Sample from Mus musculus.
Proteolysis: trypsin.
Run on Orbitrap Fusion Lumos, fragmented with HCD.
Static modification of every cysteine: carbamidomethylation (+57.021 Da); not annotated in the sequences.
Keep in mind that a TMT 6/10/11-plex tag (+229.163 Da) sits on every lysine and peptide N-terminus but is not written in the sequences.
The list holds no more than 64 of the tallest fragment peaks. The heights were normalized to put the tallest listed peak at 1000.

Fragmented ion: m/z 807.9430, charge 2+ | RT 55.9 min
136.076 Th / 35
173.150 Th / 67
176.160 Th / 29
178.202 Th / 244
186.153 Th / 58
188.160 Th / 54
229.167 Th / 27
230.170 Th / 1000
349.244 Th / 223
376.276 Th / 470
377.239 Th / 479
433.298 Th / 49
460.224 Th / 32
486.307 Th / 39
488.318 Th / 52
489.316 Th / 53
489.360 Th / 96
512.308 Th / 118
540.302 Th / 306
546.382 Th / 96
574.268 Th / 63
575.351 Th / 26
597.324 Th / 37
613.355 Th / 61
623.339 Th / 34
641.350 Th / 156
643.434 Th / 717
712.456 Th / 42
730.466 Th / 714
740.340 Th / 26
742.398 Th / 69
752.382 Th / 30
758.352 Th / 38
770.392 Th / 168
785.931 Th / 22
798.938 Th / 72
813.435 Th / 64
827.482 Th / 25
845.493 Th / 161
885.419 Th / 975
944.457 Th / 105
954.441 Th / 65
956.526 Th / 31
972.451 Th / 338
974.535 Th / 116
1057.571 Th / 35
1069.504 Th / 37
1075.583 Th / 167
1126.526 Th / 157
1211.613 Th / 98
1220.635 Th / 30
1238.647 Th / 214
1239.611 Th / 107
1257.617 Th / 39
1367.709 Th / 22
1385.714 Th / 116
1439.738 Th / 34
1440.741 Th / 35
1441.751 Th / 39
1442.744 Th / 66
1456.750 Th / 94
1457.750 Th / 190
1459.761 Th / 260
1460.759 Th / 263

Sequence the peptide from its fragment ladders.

The neutral mass is 1613.871 Da for the 2+ precursor at m/z 807.9430.

y series | from C-terminus | start H2O + H+ (19.018):
y1 376.276: +357.258 = K(+229.16)
y2 489.360: +113.084 = L/I
y3 546.382: +57.022 = G
y4 643.434: +97.052 = P
y5 730.466: +87.032 = S
y6 845.493: +115.027 = D
y7 974.535: +129.042 = E
y8 1075.583: +101.048 = T
y9 1238.647: +163.064 = Y
MH+ - last y ion: 376.23 = F with the terminal +229.16

b ladder from the N-terminus, baseline proton = 1.007:
b1 377.239: +376.232 = F with the terminal +229.16
b2 540.302: +163.063 = Y
b3 641.350: +101.048 = T
b4 770.392: +129.042 = E
b5 885.419: +115.027 = D
b6 972.451: +87.032 = S
b7 1069.504: +97.053 = P
b8 1126.526: +57.022 = G
b9 1239.611: +113.085 = L/I
Last b ion to whole peptide (MH+, less water): 357.26 = K(+229.16)

Result: FYTEDSPGLK, 1613.871 Da (calculated). Telling L from I takes more than these masses.

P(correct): 0.99
Explained peaks: y1 376.276 | y2 489.360 | y3 546.382 | y4 643.434 | y5 730.466 | y6 845.493 | y7 974.535 | y8 1075.583 | y9 1238.647 | b1 377.239 | b2 540.302 | b3 641.350 | b4 770.392 | b5 885.419 | b6 972.451 | b7 1069.504 | b8 1126.526 | b9 1239.611 | y5-H2O 712.456 | y6-H2O 827.482 | y7-H2O 956.526 | y8-H2O 1057.571 | y9-H2O 1220.635 | b3-H2O 623.339 | b4-H2O 752.382 | b6-H2O 954.441 | a1 349.244 | a2 512.308 | a3 613.355 | a4 742.398 | a6 944.457 | a9 1211.613 | prec-H2O²⁺ 798.938 | imm(Y) 136.076 | tag ion 230.170